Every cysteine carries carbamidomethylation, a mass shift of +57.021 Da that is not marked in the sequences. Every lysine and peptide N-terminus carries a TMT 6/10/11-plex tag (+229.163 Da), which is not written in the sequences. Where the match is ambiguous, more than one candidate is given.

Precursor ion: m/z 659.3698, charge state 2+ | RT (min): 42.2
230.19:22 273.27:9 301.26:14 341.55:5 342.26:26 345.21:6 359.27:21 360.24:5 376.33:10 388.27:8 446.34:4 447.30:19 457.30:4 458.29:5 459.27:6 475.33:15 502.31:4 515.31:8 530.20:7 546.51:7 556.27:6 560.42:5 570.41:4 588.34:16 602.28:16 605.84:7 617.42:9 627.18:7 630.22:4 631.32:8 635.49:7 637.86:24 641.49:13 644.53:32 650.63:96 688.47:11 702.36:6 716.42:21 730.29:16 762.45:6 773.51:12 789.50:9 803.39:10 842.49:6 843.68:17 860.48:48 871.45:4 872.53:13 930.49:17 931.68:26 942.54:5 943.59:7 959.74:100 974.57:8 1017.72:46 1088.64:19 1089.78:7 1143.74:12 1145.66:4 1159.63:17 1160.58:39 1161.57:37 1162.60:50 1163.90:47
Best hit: ASQSISGVPSR - 90%; or ASSQISGVPSR - 10%
Theoretical neutral mass: 1316.7251 Da | Error: -0.1 ppm | Bond coverage: 7 of 10 | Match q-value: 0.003 | Observed mass: 1316.725 Da
Matched peaks (best match):
230.19 22 n/a
273.27 9 a1+
301.26 14 b1+
341.55 5 n/a
342.26 26 y3-NH3+
345.21 6 n/a
359.27 21 y3+
360.24 5 n/a
376.33 10 n/a
388.27 8 b2+
446.34 4 n/a
447.30 19 n/a
457.30 4 n/a
458.29 5 y4+
459.27 6 n/a
475.33 15 n/a
502.31 4 n/a
515.31 8 y5+
530.20 7 n/a
546.51 7 n/a
556.27 6 n/a
560.42 5 n/a
570.41 4 n/a
588.34 16 n/a
602.28 16 y6+
605.84 7 n/a
617.42 9 n/a
627.18 7 n/a
630.22 4 n/a
631.32 8 n/a
635.49 7 n/a
637.86 24 n/a
641.49 13 n/a
644.53 32 n/a
650.63 96 parent-H2O++
688.47 11 a5+
702.36 6 n/a
716.42 21 b5+
730.29 16 n/a
762.45 6 n/a
773.51 12 n/a
789.50 9 n/a
803.39 10 b6+
842.49 6 b7-H2O+
843.68 17 n/a
860.48 48 b7+
871.45 4 n/a
872.53 13 n/a
930.49 17 y9+
931.68 26 n/a
942.54 5 b8-NH3+
943.59 7 n/a
959.74 100 b8+
974.57 8 n/a
1017.72 46 y10+
1088.64 19 n/a
1089.78 7 n/a
1143.74 12 b10+
1145.66 4 n/a
1159.63 17 n/a
1160.58 39 n/a
1161.57 37 n/a
1162.60 50 n/a
1163.90 47 n/a

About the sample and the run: Sample: Homo sapiens. BALF supernatant filtered, concentrated, albumin/IgG depleted, acetone precipitated, FASP trypsin digestion, TMT 10-plex labelling, pooled, C18 StageTip high-pH fractionation (10 fractions); nanoLC C18, Orbitrap Fusion Lumos, positive DDA SPS-MS3. Enzyme: trypsin. Mass spectrometer Orbitrap Fusion Lumos, fragmentation CID. Fragment m/z values are accurate only to about 0.5.